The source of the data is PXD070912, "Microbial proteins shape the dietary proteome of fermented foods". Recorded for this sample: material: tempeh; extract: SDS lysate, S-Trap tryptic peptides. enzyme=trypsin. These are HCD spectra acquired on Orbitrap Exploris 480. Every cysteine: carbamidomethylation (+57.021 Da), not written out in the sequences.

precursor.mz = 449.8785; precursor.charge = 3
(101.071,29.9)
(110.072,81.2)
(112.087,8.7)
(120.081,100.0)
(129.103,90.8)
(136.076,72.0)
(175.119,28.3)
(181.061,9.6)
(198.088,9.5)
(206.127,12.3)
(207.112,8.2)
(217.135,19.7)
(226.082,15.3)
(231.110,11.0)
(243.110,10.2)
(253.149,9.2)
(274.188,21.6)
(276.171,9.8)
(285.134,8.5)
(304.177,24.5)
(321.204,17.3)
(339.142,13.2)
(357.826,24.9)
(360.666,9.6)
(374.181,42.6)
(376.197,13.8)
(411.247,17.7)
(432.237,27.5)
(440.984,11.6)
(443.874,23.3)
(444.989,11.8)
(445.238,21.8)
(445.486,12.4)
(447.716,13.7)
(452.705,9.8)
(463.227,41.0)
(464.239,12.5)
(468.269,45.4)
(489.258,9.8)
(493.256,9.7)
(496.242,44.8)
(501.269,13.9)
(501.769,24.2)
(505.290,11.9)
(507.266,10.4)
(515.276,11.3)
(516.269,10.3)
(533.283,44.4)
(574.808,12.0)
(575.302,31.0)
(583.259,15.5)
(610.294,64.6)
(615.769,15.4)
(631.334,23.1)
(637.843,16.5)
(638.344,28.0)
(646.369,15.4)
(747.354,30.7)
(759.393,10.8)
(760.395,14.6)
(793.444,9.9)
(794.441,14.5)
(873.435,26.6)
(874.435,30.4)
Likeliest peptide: QNNPFHFSSNR
Reliability: 0.99
Mods: none
Elemental formula: C58H82N20O18
Theoretical neutral mass: 1346.6116 Da
Observed mass: 1346.614 Da
Marked peaks: 120.081 immonium F | 110.072 immonium H | 610.294 y5 | 496.242 y8 2+ | 374.181 y6 2+ | 463.227 y4 | 747.354 y6 | 101.071 a1 | 175.119 y1 | 443.874 p-H2O 3+ | 583.259 b5-H2O | 226.082 b2-NH3 | 376.197 y3 | 447.716 y7 2+ | 339.142 b3-H2O | 243.110 b2 | 360.666 b6-H2O 2+ | 112.087 immonium R-NH3
Probable co-eluting peptide: RFQTLFKNQYGHVR, 4+, precursor 449.24. Ions: 274.188 y2 | 304.177 b2 | 411.247 y3 | 432.237 b3 | 468.269 y4 | 533.283 b4 | 631.334 y5 | 646.369 b5 | 759.393 y6 | 873.435 y7